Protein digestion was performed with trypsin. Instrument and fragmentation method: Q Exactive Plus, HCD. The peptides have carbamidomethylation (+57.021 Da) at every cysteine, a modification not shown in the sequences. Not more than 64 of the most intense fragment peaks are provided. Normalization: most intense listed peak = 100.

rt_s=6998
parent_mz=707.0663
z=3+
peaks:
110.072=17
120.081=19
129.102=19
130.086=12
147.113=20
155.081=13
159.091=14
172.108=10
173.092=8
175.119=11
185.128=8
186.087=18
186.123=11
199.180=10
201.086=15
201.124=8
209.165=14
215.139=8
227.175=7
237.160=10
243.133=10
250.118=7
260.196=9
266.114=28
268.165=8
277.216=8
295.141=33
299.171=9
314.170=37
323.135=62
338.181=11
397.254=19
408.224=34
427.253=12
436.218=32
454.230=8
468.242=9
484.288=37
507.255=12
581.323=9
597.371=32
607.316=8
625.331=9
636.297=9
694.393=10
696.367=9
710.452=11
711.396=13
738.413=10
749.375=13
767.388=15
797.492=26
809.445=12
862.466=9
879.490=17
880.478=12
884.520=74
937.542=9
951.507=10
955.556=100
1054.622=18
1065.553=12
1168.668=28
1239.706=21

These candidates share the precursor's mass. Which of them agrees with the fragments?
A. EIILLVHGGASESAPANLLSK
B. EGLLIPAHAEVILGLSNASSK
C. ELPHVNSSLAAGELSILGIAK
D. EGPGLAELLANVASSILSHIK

Selected: D, EGPGLAELLANVASSILSHIK.

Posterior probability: 0.99
Assignments: 110.072 -> imm(H) | 129.102 -> y_1-H2O | 130.086 -> y_1-NH3 | 147.113 -> y_1 | 155.081 -> GP internal | 173.092 -> AE-CO internal | 185.128 -> LA internal | 186.087 -> AN internal | 199.180 -> LL-CO internal | 201.086 -> AE internal | 201.124 -> SI internal | 215.139 -> EL-CO internal | 227.175 -> LL internal | 243.133 -> EL internal | 260.196 -> y_2 | 266.114 -> b_3-H2O | 268.165 -> PGL internal | 299.171 -> LAN internal | 314.170 -> LAE internal | 323.135 -> b_4-H2O | 338.181 -> LSH internal | 397.254 -> y_3 | 427.253 -> LAEL internal | 436.218 -> b_5-H2O | 454.230 -> b_5 | 468.242 -> PGLAE internal | 484.288 -> y_4 | 507.255 -> b_6-H2O | 597.371 -> y_5 | 636.297 -> b_7-H2O | 710.452 -> y_6 | 749.375 -> b_8-H2O | 767.388 -> b_8 | 797.492 -> y_7 | 862.466 -> b_9-H2O | 880.478 -> b_9 | 884.520 -> y_8 | 937.542 -> y_9-H2O | 951.507 -> b_10 | 955.556 -> y_9 | 1054.622 -> y_10 | 1065.553 -> b_11 | 1168.668 -> y_11 | 1239.706 -> y_12